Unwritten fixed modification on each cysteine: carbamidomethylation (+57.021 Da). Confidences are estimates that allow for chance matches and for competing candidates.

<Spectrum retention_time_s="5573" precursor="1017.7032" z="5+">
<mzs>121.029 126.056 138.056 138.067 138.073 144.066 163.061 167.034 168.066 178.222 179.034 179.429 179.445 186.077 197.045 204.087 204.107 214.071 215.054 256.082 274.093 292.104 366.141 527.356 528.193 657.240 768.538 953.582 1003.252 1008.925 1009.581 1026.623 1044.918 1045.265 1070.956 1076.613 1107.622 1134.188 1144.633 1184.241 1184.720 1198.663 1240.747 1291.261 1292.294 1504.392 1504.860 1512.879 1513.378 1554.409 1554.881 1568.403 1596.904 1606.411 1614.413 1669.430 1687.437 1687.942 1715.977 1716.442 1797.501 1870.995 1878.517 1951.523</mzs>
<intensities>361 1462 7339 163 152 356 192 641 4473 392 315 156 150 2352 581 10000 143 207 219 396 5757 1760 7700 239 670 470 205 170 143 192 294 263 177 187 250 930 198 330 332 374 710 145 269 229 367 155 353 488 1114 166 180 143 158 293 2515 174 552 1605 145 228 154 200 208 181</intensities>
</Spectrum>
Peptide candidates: no confident match
Measured neutral mass: 5083.480 Da

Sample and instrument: Derived from Mus musculus. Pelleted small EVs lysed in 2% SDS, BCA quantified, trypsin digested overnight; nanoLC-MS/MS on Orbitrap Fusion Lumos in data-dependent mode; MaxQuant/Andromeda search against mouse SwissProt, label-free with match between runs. Sample details: strain: MIN6; material: small extracellular vesicles from beta cells; treatment: pro-inflammatory cytokines. The sample was digested using trypsin. Setup: Orbitrap Fusion Lumos, HCD.